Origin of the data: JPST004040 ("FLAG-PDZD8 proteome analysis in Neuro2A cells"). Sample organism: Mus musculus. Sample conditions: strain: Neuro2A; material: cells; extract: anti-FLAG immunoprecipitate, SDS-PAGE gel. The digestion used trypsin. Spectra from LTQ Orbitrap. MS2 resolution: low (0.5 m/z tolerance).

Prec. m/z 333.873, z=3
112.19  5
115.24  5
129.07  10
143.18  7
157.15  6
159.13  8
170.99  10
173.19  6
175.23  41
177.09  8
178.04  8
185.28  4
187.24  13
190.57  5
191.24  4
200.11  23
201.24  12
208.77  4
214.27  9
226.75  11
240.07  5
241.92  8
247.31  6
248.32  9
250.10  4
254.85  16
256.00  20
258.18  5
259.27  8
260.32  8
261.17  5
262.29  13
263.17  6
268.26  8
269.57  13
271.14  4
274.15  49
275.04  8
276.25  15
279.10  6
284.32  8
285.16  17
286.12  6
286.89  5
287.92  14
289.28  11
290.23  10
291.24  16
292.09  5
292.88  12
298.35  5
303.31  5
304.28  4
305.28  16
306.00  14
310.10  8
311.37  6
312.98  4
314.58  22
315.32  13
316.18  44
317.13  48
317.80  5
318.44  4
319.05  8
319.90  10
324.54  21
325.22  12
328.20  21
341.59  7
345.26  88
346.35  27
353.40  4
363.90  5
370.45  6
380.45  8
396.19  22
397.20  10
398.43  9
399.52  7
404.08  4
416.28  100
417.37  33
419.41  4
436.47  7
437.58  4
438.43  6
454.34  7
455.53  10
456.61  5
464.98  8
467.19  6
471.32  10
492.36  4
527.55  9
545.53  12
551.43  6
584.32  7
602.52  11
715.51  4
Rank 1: RKLGEAAVR 99%
Mods: none | Molecular formula: C42H78N16O12 | Calculated monoisotopic mass: 998.5985 Da | Explained intensity: 29% | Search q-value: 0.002 | Source protein: Methylcrotonoyl-CoA carboxylase subunit alpha, mitochondrial (Mccc1, Q99MR8) | Protein positions: 296-304 | Species: Mus musculus | Observed mass: 998.597 Da
Peak assignments:
ion	m/z
a1	129.07
y1	175.23
y2	274.15
b2	285.16
b5^2 or y6-18^2	292.88
y3	345.26
y4	416.28
y4 isotope	417.37
y6	602.52
y7	715.51